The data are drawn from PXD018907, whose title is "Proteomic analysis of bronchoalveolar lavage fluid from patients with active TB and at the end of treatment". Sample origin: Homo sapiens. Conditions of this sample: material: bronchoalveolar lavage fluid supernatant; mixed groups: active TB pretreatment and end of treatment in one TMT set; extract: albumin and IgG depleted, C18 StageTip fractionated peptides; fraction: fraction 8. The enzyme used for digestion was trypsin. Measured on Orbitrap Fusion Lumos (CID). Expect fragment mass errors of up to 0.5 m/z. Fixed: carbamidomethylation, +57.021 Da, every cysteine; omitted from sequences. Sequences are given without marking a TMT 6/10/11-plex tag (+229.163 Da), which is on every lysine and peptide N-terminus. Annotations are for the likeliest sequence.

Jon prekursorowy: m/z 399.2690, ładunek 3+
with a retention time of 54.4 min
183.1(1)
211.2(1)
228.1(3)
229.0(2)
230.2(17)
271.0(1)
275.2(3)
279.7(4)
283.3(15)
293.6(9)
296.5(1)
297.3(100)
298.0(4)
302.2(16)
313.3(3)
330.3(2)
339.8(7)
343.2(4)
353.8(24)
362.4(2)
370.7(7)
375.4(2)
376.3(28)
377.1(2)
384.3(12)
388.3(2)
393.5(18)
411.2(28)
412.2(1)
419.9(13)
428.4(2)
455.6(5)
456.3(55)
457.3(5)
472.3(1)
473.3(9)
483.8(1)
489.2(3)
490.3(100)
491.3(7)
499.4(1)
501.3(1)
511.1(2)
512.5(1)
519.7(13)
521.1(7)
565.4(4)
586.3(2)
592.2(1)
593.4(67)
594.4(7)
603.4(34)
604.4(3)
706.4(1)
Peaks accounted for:
m/z 489.2: y2+
m/z 302.2: y3++
m/z 419.9: y5++
m/z 298.0: b4++
m/z 393.5: precursor-H2O+++
Call: AGVHIKL
How sure: 0.80
Precursor neutral mass: 1194.785 Da